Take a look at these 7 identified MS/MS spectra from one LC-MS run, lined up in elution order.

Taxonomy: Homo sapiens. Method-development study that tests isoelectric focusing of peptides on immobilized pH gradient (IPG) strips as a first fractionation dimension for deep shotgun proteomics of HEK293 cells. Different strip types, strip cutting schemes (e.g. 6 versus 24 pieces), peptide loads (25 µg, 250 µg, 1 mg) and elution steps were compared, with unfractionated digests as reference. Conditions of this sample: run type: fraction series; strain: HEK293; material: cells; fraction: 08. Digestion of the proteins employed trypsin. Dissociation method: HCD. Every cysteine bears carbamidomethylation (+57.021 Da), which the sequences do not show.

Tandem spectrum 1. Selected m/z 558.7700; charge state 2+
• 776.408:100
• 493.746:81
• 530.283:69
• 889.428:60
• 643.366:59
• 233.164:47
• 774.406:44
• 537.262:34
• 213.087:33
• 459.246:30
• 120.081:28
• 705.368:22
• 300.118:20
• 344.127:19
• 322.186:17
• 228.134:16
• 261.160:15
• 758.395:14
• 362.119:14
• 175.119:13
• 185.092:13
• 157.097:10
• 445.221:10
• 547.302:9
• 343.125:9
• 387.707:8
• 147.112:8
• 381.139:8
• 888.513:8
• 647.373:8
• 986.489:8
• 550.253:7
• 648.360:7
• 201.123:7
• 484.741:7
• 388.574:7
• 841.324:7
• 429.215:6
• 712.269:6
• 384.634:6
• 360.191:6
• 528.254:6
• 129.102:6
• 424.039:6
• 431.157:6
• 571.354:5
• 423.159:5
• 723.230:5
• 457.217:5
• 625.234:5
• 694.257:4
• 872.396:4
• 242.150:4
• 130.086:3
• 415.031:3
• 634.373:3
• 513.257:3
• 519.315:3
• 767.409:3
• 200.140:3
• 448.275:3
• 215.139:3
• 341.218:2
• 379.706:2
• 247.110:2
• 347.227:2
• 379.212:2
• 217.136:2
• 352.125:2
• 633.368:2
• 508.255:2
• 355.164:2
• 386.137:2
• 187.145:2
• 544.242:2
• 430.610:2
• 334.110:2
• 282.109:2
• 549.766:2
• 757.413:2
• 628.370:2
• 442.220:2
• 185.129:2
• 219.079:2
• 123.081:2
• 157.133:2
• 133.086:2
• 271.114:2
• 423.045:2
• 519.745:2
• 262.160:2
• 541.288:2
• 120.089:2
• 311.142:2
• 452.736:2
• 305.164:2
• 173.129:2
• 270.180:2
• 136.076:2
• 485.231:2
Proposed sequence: (+43.01)-SPDMLAHFR 90%
Observed mass: 1115.525 Da
What each peak is: {"y1": 175.12, "y2": 322.19, "y3": 459.25, "y4": 530.28, "y5": 643.37, "y6": 774.41, "y6++": 387.71, "y7": 889.43, "y7++": 445.22, "y8": 986.49, "y8++": 493.75, "b3": 343.13, "y3-NH3": 442.22, "y4-NH3": 513.26, "y8-H2O++": 484.74, "y8-NH3++": 485.23, "precursor-NH3++": 550.25, "int(LA-CO)": 157.13, "int(PD-CO)": 185.09, "int(LA)": 185.13, "int(PD)": 213.09, "int(PDM)": 344.13, "immonium F": 120.08}

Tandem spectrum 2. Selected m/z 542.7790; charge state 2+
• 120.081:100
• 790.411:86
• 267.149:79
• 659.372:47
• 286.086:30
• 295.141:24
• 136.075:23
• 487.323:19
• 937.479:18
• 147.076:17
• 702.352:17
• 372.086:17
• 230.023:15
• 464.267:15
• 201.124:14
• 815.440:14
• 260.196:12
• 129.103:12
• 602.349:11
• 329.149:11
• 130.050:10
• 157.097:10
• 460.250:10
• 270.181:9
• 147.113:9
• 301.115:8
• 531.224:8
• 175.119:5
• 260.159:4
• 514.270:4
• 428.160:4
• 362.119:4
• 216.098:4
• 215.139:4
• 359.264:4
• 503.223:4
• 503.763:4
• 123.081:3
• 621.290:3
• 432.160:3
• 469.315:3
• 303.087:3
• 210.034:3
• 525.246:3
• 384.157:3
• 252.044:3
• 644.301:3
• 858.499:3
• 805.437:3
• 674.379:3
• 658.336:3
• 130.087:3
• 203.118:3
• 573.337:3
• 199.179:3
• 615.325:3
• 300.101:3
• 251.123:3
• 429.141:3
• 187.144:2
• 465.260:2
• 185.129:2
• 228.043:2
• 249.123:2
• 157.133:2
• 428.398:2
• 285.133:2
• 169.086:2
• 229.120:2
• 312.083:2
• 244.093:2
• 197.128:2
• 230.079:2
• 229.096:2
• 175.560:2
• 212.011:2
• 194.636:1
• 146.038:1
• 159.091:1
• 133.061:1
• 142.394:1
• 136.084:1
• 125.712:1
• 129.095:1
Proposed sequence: FFMGN(+0.98)QVLK 98%
Observed mass: 1083.543 Da
What each peak is: {"y1": 147.11, "y2": 260.20, "y3": 359.26, "y4": 487.32, "y5": 602.35, "y6": 659.37, "y7": 790.41, "y8": 937.48, "b2": 295.14, "y1-H2O": 129.10, "y1-NH3": 130.09, "y4-H2O": 469.32, "a2": 267.15, "int(N(+0.98)Q-CO)": 216.10, "int(N(+0.98)Q)": 244.09, "int(GN(+0.98)Q)": 301.12, "immonium F": 120.08}

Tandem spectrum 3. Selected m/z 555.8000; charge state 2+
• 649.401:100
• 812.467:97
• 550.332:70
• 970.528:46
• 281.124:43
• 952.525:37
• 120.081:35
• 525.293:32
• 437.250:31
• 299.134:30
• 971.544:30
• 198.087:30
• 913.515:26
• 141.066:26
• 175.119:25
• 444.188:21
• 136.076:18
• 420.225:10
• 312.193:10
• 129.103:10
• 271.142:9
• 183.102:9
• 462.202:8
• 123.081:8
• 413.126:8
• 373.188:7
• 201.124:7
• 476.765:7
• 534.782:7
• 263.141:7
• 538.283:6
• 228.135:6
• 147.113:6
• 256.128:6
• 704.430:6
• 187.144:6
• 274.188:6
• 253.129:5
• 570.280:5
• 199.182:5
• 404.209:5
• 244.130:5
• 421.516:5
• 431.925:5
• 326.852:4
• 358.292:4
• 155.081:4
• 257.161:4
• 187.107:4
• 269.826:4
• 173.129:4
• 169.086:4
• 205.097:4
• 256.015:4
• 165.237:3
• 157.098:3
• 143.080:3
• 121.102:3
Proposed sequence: (+43.01)-PGTYVIYVR 99%
Observed mass: 1109.585 Da
What each peak is: {"y1": 175.12, "y2": 274.19, "y3": 437.25, "y4": 550.33, "y5": 649.40, "y6": 812.47, "y7": 913.52, "y8": 970.53, "b1": 141.07, "b2": 198.09, "b3": 299.13, "b4": 462.20, "y2-NH3": 257.16, "y3-NH3": 420.23, "y8-H2O": 952.53, "y8-H2O++": 476.77, "b3-H2O": 281.12, "b4-H2O": 444.19, "a3": 271.14, "int(YV)": 263.14, "immonium Y": 136.08}

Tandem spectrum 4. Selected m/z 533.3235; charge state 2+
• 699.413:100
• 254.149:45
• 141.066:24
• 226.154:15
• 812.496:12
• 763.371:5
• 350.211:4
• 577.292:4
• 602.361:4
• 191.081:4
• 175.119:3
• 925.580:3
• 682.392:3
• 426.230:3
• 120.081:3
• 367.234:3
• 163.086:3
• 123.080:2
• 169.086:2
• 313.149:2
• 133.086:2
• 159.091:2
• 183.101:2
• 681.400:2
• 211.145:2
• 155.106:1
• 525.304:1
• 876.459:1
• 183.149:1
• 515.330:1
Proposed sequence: (+43.01)-PLLPSQLVR 99%
Observed mass: 1064.632 Da
What each peak is: {"y1": 175.12, "y4": 515.33, "y5": 602.36, "y6": 699.41, "y6++": 350.21, "y7": 812.50, "y8": 925.58, "b1": 141.07, "b2": 254.15, "b3": 367.23, "y6-H2O": 681.40, "y6-NH3": 682.39, "a2": 226.15, "int(LP-CO)": 183.15, "int(LP)": 211.15, "int(PSQ)": 313.15, "int(PSQLV)": 525.30}

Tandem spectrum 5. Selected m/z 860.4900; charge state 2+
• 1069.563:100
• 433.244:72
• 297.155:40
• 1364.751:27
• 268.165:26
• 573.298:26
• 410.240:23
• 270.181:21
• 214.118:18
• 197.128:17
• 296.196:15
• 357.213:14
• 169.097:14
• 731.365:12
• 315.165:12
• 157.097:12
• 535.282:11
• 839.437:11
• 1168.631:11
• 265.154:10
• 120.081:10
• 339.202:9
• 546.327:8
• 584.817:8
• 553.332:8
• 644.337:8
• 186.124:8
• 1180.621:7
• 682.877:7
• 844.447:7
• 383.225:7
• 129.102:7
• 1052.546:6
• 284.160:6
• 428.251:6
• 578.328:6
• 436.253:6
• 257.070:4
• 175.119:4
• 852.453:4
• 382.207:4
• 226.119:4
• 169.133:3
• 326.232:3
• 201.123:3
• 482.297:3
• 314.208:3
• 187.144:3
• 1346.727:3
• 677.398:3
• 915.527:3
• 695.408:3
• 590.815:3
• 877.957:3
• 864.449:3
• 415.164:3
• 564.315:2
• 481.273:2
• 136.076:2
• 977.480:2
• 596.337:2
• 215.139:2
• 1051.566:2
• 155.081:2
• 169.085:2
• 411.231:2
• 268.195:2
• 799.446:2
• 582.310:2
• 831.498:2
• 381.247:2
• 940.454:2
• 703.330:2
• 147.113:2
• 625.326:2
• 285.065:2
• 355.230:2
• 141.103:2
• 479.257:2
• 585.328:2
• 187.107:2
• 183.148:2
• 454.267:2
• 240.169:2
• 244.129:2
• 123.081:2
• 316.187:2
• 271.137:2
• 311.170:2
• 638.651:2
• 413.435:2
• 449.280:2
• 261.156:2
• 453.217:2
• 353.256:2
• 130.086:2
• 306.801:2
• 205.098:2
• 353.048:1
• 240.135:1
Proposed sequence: (+42.01)-LLSPVVPQISAPQSNK 99%
Observed mass: 1718.965 Da
What each peak is: {"y1": 147.11, "y2": 261.16, "y5": 573.30, "y6": 644.34, "y7": 731.37, "y8": 844.45, "y10": 1069.56, "y10++": 535.28, "y11": 1168.63, "y11++": 584.82, "y13": 1364.75, "y13++": 682.88, "y1-H2O": 129.10, "y1-NH3": 130.09, "y2-NH3": 244.13, "y10-H2O": 1051.57, "y10-NH3": 1052.55, "y13-H2O": 1346.73, "int(SPV)": 284.16, "int(PVV)": 296.20, "int(APQ)": 297.16, "int(PQI)": 339.20, "int(SPVV)": 383.23}

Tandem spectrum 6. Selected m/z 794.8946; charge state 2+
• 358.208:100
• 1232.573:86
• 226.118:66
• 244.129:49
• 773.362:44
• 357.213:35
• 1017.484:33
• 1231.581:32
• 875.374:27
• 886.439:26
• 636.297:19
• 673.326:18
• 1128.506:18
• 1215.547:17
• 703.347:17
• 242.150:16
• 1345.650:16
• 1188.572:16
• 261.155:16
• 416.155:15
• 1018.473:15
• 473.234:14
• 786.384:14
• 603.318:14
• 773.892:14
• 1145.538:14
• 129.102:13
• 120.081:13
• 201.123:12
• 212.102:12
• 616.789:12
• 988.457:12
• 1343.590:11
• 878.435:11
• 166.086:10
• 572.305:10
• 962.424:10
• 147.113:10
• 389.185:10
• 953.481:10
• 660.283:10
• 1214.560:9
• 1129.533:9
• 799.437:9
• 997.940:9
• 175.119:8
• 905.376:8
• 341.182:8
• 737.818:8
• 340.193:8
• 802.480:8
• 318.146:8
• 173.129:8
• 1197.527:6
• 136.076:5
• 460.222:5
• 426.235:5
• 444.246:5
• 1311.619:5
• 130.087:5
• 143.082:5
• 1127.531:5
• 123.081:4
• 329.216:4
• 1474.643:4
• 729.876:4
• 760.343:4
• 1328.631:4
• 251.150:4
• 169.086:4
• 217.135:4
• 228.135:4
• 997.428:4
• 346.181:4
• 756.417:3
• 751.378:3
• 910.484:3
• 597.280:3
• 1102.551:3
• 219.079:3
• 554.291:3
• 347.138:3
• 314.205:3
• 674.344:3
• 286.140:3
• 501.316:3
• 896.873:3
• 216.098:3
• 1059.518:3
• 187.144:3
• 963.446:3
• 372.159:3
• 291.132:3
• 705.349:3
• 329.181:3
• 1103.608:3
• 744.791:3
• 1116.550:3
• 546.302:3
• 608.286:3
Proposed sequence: (+43.01)-SLLSQMLHYDPNK 99%
Observed mass: 1587.775 Da
What each peak is: {"y1": 147.11, "y2": 261.16, "y3": 358.21, "y4": 473.23, "y5": 636.30, "y6": 773.36, "y7": 886.44, "y8": 1017.48, "y9": 1145.54, "y10": 1232.57, "y10++": 616.79, "y11": 1345.65, "y11++": 673.33, "y12++": 729.88, "b2": 244.13, "b3": 357.21, "b4": 444.25, "b5": 572.31, "b6": 703.35, "b8": 953.48, "b9": 1116.55, "b10": 1231.58, "b11": 1328.63, "y1-H2O": 129.10, "y1-NH3": 130.09, "y3-NH3": 341.18, "y9-H2O": 1127.53, "y9-NH3": 1128.51, "y10-NH3": 1215.55, "b2-H2O": 226.12, "b4-H2O": 426.24, "b5-H2O": 554.29, "b10-NH3": 1214.56, "b11-NH3": 1311.62, "a3": 329.22, "precursor-NH3++": 786.38, "int(LS-CO)": 173.13, "int(LS)": 201.12, "int(PN)": 212.10, "int(SQ)": 216.10, "int(LH)": 251.15, "int(LLS)": 314.21, "int(LSQ)": 329.18, "int(SQM)": 347.14, "int(HYD)": 416.16, "int(LSQM)": 460.22, "immonium Y": 136.08}

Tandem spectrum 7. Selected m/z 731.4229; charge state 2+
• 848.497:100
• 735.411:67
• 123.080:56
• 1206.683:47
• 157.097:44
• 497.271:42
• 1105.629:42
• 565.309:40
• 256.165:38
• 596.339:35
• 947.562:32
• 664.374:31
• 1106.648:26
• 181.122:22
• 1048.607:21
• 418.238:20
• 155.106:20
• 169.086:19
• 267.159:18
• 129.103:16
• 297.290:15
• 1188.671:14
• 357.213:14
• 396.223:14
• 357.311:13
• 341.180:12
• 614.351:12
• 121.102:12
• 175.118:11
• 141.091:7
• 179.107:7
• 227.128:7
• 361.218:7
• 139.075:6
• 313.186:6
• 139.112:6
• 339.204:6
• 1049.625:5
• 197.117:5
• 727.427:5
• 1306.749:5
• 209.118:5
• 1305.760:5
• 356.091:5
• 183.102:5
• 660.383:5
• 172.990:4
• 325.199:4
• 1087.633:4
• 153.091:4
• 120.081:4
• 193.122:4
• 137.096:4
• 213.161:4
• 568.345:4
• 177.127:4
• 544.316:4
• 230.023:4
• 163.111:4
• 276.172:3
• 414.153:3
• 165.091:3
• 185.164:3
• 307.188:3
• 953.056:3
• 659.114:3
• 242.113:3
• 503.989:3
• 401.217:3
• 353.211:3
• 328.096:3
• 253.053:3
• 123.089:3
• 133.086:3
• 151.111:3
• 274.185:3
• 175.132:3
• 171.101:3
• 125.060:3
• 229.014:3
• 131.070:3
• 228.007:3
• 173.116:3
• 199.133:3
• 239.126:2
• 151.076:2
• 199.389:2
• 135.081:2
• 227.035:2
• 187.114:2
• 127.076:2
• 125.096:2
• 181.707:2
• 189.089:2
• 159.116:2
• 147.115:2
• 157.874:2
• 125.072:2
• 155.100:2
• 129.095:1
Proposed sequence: (+43.01)-LVTGTVLAVFGSVR 99%
Observed mass: 1460.831 Da
What each peak is: {"y1": 175.12, "y2": 274.19, "y3": 361.22, "y4": 418.24, "y5": 565.31, "y6": 664.37, "y7": 735.41, "y8": 848.50, "y9": 947.56, "y10": 1048.61, "y11": 1105.63, "y12": 1206.68, "y13": 1305.76, "b1": 157.10, "b2": 256.17, "b3": 357.21, "b6": 614.35, "b7": 727.43, "b12": 1188.67, "y4-NH3": 401.22, "y11-H2O": 1087.63, "y11-H2O++": 544.32, "b3-H2O": 339.20, "b4-H2O": 396.22, "b5-H2O": 497.27, "b6-H2O": 596.34, "a1": 129.10, "int(VL-CO)": 185.16, "int(VL)": 213.16, "immonium F": 120.08}